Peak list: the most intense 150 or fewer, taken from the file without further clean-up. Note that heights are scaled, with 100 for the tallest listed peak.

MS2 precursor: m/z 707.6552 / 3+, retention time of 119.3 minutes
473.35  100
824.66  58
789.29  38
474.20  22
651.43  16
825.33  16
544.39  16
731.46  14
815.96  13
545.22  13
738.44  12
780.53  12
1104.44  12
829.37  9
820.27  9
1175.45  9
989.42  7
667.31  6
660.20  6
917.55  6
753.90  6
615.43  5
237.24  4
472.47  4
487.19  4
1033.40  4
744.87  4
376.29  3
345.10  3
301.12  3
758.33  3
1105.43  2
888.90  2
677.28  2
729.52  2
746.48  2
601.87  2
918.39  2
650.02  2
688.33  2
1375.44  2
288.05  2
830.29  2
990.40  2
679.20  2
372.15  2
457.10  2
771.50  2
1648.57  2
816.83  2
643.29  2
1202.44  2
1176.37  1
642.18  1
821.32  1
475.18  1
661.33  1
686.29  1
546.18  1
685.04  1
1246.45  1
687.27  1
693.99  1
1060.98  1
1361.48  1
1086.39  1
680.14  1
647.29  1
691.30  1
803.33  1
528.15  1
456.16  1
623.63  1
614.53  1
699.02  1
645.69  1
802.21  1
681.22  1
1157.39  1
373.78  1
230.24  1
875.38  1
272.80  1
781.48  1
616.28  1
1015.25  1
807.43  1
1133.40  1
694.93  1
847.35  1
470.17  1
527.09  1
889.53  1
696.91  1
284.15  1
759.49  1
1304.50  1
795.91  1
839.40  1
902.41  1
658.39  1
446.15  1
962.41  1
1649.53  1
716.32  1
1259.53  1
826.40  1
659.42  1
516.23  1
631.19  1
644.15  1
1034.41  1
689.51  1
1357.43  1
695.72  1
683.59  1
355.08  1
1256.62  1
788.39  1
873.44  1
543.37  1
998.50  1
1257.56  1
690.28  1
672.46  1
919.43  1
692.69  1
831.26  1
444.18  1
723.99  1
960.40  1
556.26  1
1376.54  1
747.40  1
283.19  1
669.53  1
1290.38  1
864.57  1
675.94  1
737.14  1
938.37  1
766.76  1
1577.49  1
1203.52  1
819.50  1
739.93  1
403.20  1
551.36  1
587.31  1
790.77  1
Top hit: (ac)-MNGEADC(cam)PTDLEMAAPK(tmt)
Estimated confidence: 99%
Theoretical neutral mass: 2119.9427 Da
Precursor error: +0.5 ppm
Share of listed intensity explained: 57%
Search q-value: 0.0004
Organism: Homo sapiens
Peaks accounted for:
237.24	y2^2
345.10	b3
376.29	y1
473.35	y2
544.39	y3
615.43	y4
616.28	y4 13C
651.43	y10^2
660.20	b6
661.33	b6 13C
688.33	b12^2
729.52	y5-17
731.46	y11^2
744.87	b13-18^2
746.48	y5
747.40	y5 13C
753.90	b13^2
780.53	b14-18^2 or y12-17^2
789.29	b14^2 or y12^2
820.27	b7
821.32	b7 13C
824.66	y13^2
888.90	y14^2
917.55	y15^2

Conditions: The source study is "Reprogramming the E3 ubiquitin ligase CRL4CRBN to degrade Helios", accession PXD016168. The analysed material came from Homo sapiens. Experimental condition: run type: fraction series; strain: Jurkat; material: cells; health: T-cell acute lymphoblastic leukemia cell line; time: 4 hours; tmt channels: vehicle (DMSO) x3, ALV1 1 µM, ALV2 1 µM; fraction: 2. Digestion: trypsin. How were the spectra acquired? On Orbitrap Fusion Lumos, using CID. Fragment tolerance: 0.5 m/z.